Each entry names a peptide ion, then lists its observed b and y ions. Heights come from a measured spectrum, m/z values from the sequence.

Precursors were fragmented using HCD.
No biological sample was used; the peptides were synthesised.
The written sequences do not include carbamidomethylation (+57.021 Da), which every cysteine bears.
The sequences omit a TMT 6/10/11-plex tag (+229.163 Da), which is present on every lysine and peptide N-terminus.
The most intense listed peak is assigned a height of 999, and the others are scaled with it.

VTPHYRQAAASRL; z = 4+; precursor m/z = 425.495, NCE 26
716.40 / 25 y7; 685.87 / 25 y12++; 635.34 / 101 y11++; 627.35 / 38 b9++; 591.83 / 89 b8++; 588.35 / 51 y6; 586.82 / 417 y10++; 556.31 / 51 b7++;
518.29 / 999 y9++; 517.31 / 101 y5; 492.28 / 63 b6++; 446.27 / 291 y4; 442.25 / 38 b10+++; 436.76 / 89 y8++; 430.29 / 506 b2; 423.90 / 202 y11+++;
418.57 / 215 b9+++; 414.23 / 25 b5++; 394.89 / 215 b8+++; 391.55 / 51 y10+++; 375.24 / 89 y3; 371.21 / 89 b7+++; 332.70 / 190 b4++; 329.24 / 101 b1;
328.53 / 25 b6+++

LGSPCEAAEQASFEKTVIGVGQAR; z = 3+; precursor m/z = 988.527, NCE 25
1395.23 / 268 b23++; 1311.16 / 803 y23++; 1282.65 / 250 y22++; 1267.17 / 339 b20++; 1239.14 / 999 y21++; 1189.13 / 678 b18++; 1132.59 / 571 b17++; 1083.05 / 214 b16++;
1046.07 / 410 y18++; 1032.53 / 303 b15++; 1015.51 / 178 b8; 910.52 / 589 y15++; 900.53 / 178 y9; 873.43 / 285 b6; 810.97 / 321 y13++; 700.41 / 268 y7;
629.40 / 357 y10++; 587.33 / 482 y6; 487.31 / 606 b3; 431.24 / 375 y4; 343.25 / 410 b1; 175.12 / 214 y1

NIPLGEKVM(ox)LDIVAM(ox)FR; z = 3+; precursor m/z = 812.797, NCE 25
1047.09 / 169 y16++; 990.55 / 929 y15++; 984.58 / 197 b14++; 949.07 / 155 b13++; 899.53 / 155 b12++; 885.48 / 113 y13++; 853.50 / 183 b6; 842.99 / 915 b11++;
785.48 / 380 b10++; 752.41 / 563 y6; 728.93 / 113 b9++; 655.42 / 408 b8++; 639.33 / 70 y5; 605.88 / 267 b7++; 540.26 / 70 y4; 457.30 / 999 b2;
344.21 / 338 b1; 322.19 / 70 y2; 175.12 / 225 y1

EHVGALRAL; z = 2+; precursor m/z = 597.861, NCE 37
836.51 / 717 y8; 723.40 / 369 b5; 699.45 / 348 y7; 652.36 / 195 b4; 600.38 / 717 y6; 595.34 / 413 b3; 543.36 / 65 y5; 532.31 / 130 b8++;
496.80 / 782 b7++; 496.27 / 760 b2; 472.32 / 65 y4; 418.75 / 217 b6++; 362.20 / 890 b5++; 359.21 / 999 b1; 326.68 / 543 b4++; 203.14 / 109 y2;
132.10 / 65 y1

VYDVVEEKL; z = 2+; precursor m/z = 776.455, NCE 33
1223.67 / 460 y8; 1063.55 / 180 b7; 1060.61 / 200 y7; 945.58 / 509 y6; 934.51 / 180 b6; 846.51 / 310 y5; 805.47 / 230 b5; 747.45 / 260 y4;
710.91 / 500 b8++; 706.40 / 290 b4; 618.40 / 250 y3; 607.33 / 999 b3; 492.30 / 210 b2; 489.36 / 280 y2; 329.24 / 699 b1

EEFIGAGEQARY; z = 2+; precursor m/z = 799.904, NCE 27
1261.63 / 120 b10; 1240.60 / 380 y11; 1190.59 / 150 b9; 1111.55 / 430 y10; 1062.53 / 440 b8; 964.48 / 270 y9; 933.49 / 190 b7; 876.47 / 390 b6;
851.40 / 699 y8; 805.43 / 310 b5; 794.38 / 130 y7; 748.41 / 669 b4; 723.34 / 170 y6; 709.37 / 999 b11++; 666.32 / 30 y5; 635.32 / 609 b3;
537.28 / 460 y4; 488.26 / 679 b2; 409.22 / 70 y3; 359.21 / 470 b1; 338.18 / 50 y2; 182.08 / 20 y1

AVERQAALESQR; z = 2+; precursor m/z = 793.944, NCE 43
1197.68 / 130 b9; 955.55 / 70 b7; 902.47 / 190 y8; 774.41 / 180 y7; 706.89 / 150 b11++; 703.37 / 110 y6; 685.42 / 180 b4; 642.86 / 120 b10++;
632.34 / 80 y5; 599.34 / 230 b9++; 534.82 / 120 b8++; 529.79 / 220 y9++; 529.32 / 320 b3; 519.25 / 70 y4; 478.28 / 110 b7++; 400.28 / 340 b2;
390.21 / 579 y3; 303.18 / 130 y2; 301.21 / 519 b1; 175.12 / 999 y1

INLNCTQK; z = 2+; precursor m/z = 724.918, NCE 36
1106.58 / 999 y7; 1073.56 / 260 b7; 992.54 / 280 y6; 945.50 / 190 b6; 879.46 / 619 y5; 844.45 / 190 b5; 765.41 / 370 y4; 684.42 / 340 b4;
605.38 / 360 y3; 570.38 / 300 b3; 504.33 / 280 y2; 457.30 / 679 b2; 376.28 / 629 y1; 343.25 / 789 b1

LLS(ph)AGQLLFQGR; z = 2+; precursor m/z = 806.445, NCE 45
989.55 / 150 y9; 918.52 / 110 y8; 879.45 / 50 b6; 861.49 / 40 y7; 733.44 / 120 y6; 620.35 / 160 y5; 507.27 / 200 y4; 456.34 / 300 b2;
360.20 / 130 y3; 343.25 / 999 b1; 232.14 / 190 y2; 175.12 / 400 y1

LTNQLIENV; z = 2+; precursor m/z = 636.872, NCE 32
1041.61 / 250 b7; 912.57 / 330 b6; 799.49 / 999 b5; 686.40 / 909 b4; 558.34 / 130 b3; 444.30 / 50 b2; 361.17 / 60 y3; 343.25 / 170 b1;
232.13 / 230 y2; 118.09 / 80 y1